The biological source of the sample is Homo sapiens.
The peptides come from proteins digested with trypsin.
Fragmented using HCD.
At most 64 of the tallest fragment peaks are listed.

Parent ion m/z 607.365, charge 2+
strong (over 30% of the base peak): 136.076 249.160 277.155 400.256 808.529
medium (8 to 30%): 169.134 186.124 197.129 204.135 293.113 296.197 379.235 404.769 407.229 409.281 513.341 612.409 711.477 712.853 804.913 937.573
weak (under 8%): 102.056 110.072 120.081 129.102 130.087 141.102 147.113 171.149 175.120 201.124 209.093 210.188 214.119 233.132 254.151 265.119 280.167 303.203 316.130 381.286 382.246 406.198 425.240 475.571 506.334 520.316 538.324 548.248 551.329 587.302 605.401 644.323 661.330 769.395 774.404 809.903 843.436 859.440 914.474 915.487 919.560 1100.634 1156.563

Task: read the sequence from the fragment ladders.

The precursor appears at m/z 607.365 with charge 2+; its neutral mass is 1212.715 Da.

y ladder (C-terminus first), start = water + proton (19.018):
y1 147.113: +128.095 = K
y2 204.135: +57.022 = G
y3 303.203: +99.068 = V
y4 400.256: +97.053 = P
y5 513.341: +113.085 = L/I
y6 612.409: +99.068 = V
y7 711.477: +99.068 = V
y8 808.529: +97.052 = P
y9 937.573: +129.044 = E
y10 1100.634: +163.061 = Y
Intact peptide (MH+) less the final y ion: 113.09 = L/I

Starting from a proton (1.007), the b series reads from the N-terminus:
b2 277.155: +276.148 = possibly L/I + Y
b3 406.198: +129.043 = E

The matched peptide reads LYEPVVIPVGK and has a calculated mass of 1212.712 Da. The steps do not tell L from I, so the letters chosen there are not shown by the ladders.

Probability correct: 0.99
Peak annotations:
147.113 → y1
204.135 → y2
303.203 → y3
400.256 → y4
513.341 → y5
612.409 → y6
711.477 → y7
808.529 → y8
404.769 → y8(2+)
937.573 → y9
1100.634 → y10
277.155 → b2
406.198 → b3
129.102 → y1-18
130.087 → y1-17
186.124 → y2-18
382.246 → y4-18
919.560 → y9-18
249.160 → a2
169.134 → internal PV-28
197.129 → internal PV
254.151 → internal PVG
265.119 → internal YE-28
293.113 → internal YE
296.197 → internal PVV
409.281 → internal PVVI
425.240 → internal EPVV
506.334 → internal PVVIP
605.401 → internal PVVIPV
102.056 → imm E
136.076 → imm Y